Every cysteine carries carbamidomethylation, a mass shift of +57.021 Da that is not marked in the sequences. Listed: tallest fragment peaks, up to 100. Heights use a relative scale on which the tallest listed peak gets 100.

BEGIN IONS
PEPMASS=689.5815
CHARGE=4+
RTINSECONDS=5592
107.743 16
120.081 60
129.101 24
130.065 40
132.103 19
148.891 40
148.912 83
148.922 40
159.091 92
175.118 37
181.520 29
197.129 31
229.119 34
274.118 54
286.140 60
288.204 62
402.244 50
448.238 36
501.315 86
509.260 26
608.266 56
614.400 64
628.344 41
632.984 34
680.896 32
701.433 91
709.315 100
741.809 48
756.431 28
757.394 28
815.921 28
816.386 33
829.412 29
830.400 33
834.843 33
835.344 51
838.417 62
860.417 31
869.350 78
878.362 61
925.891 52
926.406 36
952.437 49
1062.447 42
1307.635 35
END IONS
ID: EGGSEEREEAAHEAADSLWSLVLNR, probability 90%
Mods: none; Elemental formula: C115H179N35O44; Theoretical neutral mass: 2754.2845 Da; Precursor error: +4.5 ppm; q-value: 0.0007; Taxon: Toxoplasma gondii; Measured neutral mass: 2754.297 Da; Order not shown by the fragments: E1-A14, A15-D16, L18-W19, L23-N24
Interpreted peaks:
imm. W: 159.091
y1: 175.118
y3: 402.244
y4: 501.315
y5: 614.400
y11-H2O++: 628.344
y6: 701.433
b14++: 741.809
b16++: 834.843
b16++ isotope: 835.344
b17-H2O++: 869.350
b17++: 878.362
b18-H2O++: 925.891
b20-H2O++: 1062.447
Likely co-fragmented peptide: LTTPTYGDLNHLVSAAM[+15.9949]SGVTCCLR (4+), giving y2 288.204, y3 448.238, y4 608.266, y5 709.315, y8 952.437

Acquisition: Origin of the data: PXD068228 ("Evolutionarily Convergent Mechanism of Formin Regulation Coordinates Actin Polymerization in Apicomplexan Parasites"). The sample derives from Toxoplasma gondii ME49. Proteolysis was carried out with trypsin. The peptides were measured on Orbitrap Eclipse.